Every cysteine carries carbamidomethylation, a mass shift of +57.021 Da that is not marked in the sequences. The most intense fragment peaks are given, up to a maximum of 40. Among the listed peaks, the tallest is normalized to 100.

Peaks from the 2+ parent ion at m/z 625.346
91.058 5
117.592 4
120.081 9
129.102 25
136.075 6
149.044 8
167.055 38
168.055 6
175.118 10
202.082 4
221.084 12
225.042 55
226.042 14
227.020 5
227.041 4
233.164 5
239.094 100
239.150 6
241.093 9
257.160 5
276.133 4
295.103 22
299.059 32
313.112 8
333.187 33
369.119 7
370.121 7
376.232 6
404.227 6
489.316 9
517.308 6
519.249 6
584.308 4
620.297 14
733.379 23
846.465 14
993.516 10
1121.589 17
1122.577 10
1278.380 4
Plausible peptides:
1. KGAFILTADGTR | high, 99%
Mods: none | Molecular formula: C55H92N16O17 | Calculated monoisotopic mass: 1248.6826 Da | Intensity explained: 29% | Bonds covered: 8 of 11 | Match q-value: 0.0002 | Protein: Exo-alpha-sialidase (NITMOv2_0447, A0A0K2G7E8) | Measured neutral mass: 1248.677 Da
Fragment matches:
Imm-F	120.081
y1	175.118
b3-H2O	239.150
b3	257.160
internal GAF	276.133
y3	333.187
a4	376.232
b4	404.227
a5	489.316
b5	517.308
y5	519.249
y6	620.297
y7	733.379
y8	846.465
y11	1121.589

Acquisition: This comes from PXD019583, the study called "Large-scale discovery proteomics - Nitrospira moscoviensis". Material from Nitrospira moscoviensis was analysed. Digestion was done with trypsin. Run on Q Exactive.